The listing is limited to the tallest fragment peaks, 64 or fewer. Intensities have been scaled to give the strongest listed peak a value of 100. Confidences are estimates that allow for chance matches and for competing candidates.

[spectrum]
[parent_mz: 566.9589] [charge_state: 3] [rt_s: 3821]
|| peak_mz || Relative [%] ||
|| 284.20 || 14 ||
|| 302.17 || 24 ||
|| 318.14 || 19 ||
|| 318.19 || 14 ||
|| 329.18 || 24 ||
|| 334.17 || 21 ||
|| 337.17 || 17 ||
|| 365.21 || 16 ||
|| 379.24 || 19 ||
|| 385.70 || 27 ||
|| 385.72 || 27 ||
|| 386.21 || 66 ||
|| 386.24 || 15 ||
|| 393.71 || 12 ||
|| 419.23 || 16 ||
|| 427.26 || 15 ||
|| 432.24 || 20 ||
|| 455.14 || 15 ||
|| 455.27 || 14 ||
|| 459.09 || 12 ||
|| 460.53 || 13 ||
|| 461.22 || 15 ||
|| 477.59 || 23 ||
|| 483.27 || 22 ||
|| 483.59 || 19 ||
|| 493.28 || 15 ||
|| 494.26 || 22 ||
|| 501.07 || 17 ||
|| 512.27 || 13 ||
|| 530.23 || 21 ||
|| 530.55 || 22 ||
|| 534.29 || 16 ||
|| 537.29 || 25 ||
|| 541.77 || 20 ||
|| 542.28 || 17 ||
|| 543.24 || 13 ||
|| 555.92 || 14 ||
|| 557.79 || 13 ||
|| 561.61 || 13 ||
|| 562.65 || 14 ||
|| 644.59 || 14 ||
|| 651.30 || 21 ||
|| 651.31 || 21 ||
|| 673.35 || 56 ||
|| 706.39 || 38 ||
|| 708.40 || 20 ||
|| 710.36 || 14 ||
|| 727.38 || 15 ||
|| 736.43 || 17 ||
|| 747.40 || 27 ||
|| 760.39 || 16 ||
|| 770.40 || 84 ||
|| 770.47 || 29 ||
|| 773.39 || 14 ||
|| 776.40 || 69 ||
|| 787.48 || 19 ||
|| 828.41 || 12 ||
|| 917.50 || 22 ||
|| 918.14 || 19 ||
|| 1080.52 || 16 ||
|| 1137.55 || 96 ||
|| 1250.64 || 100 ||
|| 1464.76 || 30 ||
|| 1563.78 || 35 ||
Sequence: FSTLLGYFPTIM(ox)HR, probability 0.99
Monoisotopic mass: 1697.8599 Da | Precursor mass error: -3.0 ppm | Matched intensity: 37% | Backbone bonds with an ion: 7 of 13 | Neutral mass: 1697.855 Da | Residues the ladder does not order: T3-L4, Y7-F8, T10-R14
Fragment annotation:
302.17  int STL
318.14  b3-H2O
337.17  y5 2+
385.70  y6 2+
673.35  y5
706.39  y6-CH4SO
770.40  y6
776.40  y13 2+
1080.52  y8
1137.55  y9
1250.64  y10
1464.76  y12

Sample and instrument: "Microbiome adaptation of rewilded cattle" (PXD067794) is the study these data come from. Source organism: Bos taurus. Recorded for this sample: material: feces; setting: rewilded free-ranging herd, forest and coastal foraging; extract: microbial cell protein, in-gel tryptic digest. The enzyme used for digestion was trypsin. Spectra from timsTOF Pro.